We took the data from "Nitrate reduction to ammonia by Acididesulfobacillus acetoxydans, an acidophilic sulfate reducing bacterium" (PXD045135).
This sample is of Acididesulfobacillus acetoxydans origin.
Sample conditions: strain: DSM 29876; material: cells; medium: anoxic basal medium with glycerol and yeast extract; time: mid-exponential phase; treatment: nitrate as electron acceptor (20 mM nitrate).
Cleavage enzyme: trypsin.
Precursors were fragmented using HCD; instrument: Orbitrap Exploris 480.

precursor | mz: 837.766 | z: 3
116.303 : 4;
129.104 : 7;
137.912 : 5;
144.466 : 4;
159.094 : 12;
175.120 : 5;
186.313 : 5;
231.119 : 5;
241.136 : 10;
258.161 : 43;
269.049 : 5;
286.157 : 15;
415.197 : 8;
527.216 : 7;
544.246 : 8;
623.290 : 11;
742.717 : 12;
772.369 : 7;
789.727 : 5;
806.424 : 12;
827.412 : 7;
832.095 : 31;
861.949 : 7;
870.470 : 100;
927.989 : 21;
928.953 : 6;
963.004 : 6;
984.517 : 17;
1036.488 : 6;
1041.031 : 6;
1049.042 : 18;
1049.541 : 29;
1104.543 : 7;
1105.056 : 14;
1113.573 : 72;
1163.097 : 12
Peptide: WVEELDPSHPVRASFEETVRK (prob. 0.90)
Chemical formula: C112H171N31O35
Calculated mass: 2510.2554 Da
Backbone bonds with an ion: 6 of 20
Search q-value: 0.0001
Species: Acididesulfobacillus acetoxydans
Precursor neutral mass: 2510.276 Da
Stretches of unproven order: P7-K21
Peak annotations:
m/z 129.104: y1-H2O
m/z 159.094: immonium W
m/z 258.161: a2
m/z 286.157: b2
m/z 415.197: b3
m/z 544.246: b4
m/z 742.717: y19(3+)
m/z 772.369: b6
m/z 832.095: parent-NH3(3+)
m/z 861.949: y15-NH3(2+)
m/z 870.470: y15(2+)
m/z 927.989: y16(2+)
m/z 984.517: y17(2+)
m/z 1049.042: y18(2+)
m/z 1049.541: y9-NH3
m/z 1104.543: y19-H2O(2+)
m/z 1105.056: y19-NH3(2+)
m/z 1113.573: y19(2+)
m/z 1163.097: y20(2+)